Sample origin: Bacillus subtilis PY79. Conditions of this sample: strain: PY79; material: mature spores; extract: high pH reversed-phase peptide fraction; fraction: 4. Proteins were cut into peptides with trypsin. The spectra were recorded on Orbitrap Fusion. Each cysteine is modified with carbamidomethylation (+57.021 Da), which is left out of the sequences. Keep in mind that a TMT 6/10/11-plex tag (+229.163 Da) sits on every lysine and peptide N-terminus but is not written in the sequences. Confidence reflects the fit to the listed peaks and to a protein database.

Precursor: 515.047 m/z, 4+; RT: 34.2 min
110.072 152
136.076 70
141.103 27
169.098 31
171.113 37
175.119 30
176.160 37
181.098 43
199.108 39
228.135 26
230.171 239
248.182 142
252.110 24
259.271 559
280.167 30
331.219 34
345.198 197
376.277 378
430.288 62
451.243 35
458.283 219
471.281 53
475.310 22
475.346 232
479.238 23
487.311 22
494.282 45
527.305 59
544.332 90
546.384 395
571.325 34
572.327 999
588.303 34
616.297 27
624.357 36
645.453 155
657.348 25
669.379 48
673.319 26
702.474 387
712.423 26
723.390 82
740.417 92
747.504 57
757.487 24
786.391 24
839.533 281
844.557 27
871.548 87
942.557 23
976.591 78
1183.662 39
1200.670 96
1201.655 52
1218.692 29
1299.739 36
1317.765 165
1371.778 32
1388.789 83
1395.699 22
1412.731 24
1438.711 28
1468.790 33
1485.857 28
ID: DLNPAVQNHHGVAVK
Estimated probability: 50%
Lower-ranked matches: DINPAVQNHHGVAVK (50%)
Matched peaks (best match): y(1)+ 376.277, y(2)+ 475.346, y(3)+ 546.384, y(4)+ 645.453, y(5)+ 702.474, y(6)+ 839.533, y(7)+ 976.591, y(9)+ 1218.692, y(10)+ 1317.765, y(11)+ 1388.789, y(12)+ 1485.857, b(1)+ 345.198, b(2)+ 458.283, b(3)+ 572.327, b(4)+ 669.379, b(5)+ 740.417, b(11)+ 1412.731, y(11)-NH3+ 1371.778, b(5)-NH3+ 723.390, b(11)-NH3+ 1395.699, a(2)+ 430.288, a(3)+ 544.332, a(5)+ 712.423, internal PA-CO 141.103, internal PA 169.098, internal AV 171.113, internal LN 228.135, internal NH 252.110, internal VQNH 479.238, H immonium 110.072, whole tag 230.171